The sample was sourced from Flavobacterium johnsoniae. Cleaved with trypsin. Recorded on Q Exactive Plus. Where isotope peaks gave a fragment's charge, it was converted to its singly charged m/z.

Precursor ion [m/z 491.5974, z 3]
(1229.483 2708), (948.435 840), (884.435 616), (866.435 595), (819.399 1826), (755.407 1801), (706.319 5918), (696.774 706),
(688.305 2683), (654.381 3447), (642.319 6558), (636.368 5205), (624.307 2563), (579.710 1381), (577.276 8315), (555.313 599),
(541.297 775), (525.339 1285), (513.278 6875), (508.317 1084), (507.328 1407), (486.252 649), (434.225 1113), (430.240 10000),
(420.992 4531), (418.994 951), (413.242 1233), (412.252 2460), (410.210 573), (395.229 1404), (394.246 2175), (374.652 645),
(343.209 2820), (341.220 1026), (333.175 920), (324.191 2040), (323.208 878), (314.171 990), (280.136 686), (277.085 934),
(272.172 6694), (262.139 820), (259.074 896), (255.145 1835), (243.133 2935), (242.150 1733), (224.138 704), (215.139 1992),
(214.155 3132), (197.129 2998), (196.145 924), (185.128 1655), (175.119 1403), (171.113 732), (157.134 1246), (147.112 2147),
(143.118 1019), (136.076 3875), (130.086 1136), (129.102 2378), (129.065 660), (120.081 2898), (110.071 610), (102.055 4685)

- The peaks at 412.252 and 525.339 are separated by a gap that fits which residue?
  The peaks are 113.087 apart, matching leucine or isoleucine (L/I) with residue mass 113.084.

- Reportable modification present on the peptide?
  Yes. To be listed: oxidation on M9.

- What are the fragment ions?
  y4	430.240
y5	577.276
y5-64	513.278
y2	272.172
y6-64	642.319
y6	706.319
b6-18	636.368
imm E	102.055
b6	654.381
a2	214.155
internal-LE	243.133
y3	343.209
y6-18	688.305
b4	412.252
b4-18	394.246
b3-17	324.191
internal-LE-28	215.139
y2-17	255.145
y7	819.399
y7-64	755.407
b2	242.150
internal-AL	185.128
b5-18	507.328
b4-17	395.229
y1	175.119
b5	525.339
internal-AL-28	157.134
internal-VALE	413.242
b5-17	508.317
b3	341.220
internal-VA-28	143.118
internal-ALE	314.171
internal-EM(+15.99)	277.085
internal-EM(+15.99)-18	259.074
b3-18	323.208
internal-VA	171.113
b2-18	224.138
y5-18^2+	280.136

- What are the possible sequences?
  QIVALEIEM(+15.99)SAPR [99%]

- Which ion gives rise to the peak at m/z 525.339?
  Assignment for m/z 525.339: b5, i.e. the first 5 residues (QIVAL), charge 1+.

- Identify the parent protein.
  Endothelin-converting enzyme/putative endopeptidase (SAMN05444388_108136, A0A1M5RHI3), residues 240 to 252.

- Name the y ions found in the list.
  y1, y2, y3, y4, y5, y6 and y7.

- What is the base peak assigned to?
  m/z 430.240 represents y4, namely the last 4 residues (SAPR), charge 1+.